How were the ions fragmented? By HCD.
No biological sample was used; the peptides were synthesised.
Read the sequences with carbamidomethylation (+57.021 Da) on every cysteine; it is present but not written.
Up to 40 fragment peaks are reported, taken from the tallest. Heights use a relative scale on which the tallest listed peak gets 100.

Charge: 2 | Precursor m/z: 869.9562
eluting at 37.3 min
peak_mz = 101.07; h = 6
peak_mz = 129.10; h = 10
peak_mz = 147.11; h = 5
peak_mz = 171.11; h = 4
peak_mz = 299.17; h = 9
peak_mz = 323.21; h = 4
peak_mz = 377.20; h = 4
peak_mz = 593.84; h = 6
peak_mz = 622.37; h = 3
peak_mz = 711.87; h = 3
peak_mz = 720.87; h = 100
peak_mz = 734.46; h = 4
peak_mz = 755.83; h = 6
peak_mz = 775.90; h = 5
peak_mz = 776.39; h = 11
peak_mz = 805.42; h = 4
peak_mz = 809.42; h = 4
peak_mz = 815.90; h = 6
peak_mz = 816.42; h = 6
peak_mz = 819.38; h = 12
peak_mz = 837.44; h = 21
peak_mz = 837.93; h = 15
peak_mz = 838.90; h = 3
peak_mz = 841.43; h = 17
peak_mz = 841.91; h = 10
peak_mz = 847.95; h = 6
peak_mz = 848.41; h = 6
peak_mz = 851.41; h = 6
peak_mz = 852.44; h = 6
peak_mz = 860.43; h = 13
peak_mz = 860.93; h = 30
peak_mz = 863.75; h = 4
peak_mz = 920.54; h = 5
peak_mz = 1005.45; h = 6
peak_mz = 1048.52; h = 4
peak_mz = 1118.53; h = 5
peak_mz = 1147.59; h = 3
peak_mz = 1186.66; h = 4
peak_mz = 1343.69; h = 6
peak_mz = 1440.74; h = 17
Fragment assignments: y12++ 720.87 | y12 1440.74 | y7 819.38 | y13-NH3++ 776.39 | y1-H2O 129.10 | b3 299.17 | imm. Q 101.07 | y8 1005.45 | y11 1343.69 | y1 147.11 | y13-H2O++ 775.90 | b8 920.54 | y9 1118.53 | b2 171.11 | b7 734.46 | int PPK 323.21 | y3 377.20 | y12-H2O++ 711.87 | int PPKLW 622.37
Assignment: GLQPPKLWPESETEK, probability 99%
Monoisotopic mass: 1737.8938 Da
Explained intensity: 55%
Cleavages seen: 8 of 14
Stretches of unproven order: G1-L2, P5-K6, P9-E12, T13-E14